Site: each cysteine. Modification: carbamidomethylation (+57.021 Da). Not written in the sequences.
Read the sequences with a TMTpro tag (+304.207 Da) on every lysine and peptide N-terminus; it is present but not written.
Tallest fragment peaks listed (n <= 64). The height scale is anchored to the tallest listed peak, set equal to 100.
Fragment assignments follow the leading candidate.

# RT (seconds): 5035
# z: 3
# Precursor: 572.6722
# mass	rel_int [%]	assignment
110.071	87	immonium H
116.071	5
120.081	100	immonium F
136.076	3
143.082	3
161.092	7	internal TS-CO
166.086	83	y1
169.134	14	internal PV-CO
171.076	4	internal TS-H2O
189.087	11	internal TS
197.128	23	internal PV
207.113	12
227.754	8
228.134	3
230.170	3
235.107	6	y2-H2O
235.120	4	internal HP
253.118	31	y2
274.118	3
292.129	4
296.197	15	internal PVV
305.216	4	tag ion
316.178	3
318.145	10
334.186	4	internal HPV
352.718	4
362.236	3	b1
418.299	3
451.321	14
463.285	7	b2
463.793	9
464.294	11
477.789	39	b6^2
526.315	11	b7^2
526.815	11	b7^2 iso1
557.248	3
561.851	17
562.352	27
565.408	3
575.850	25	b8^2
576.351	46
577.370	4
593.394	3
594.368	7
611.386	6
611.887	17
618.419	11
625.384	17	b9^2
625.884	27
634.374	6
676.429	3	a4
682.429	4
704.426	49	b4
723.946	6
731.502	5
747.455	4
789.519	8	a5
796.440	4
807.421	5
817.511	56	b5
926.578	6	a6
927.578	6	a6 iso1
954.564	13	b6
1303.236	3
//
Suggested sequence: GTLQIHPVVITSF, 0.99
Formula: C74[13C]7H131N17[15N]2O21
Calculated mass: 1714.9942 Da
Mass error: +0.3 ppm
Intensity explained: 68%
Bond coverage: 10 of 12
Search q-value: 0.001
Order not fixed by the main ion series: L3-Q4, I10-T11

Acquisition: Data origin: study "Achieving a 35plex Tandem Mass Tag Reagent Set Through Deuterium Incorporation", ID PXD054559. Organism: Homo sapiens. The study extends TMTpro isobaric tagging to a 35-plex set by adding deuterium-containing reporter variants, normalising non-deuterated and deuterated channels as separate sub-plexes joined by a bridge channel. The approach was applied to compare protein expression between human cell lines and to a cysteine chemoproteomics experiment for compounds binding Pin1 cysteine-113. Conditions of this sample: material: cells. The sample was digested using trypsin. The method of fragmentation was HCD.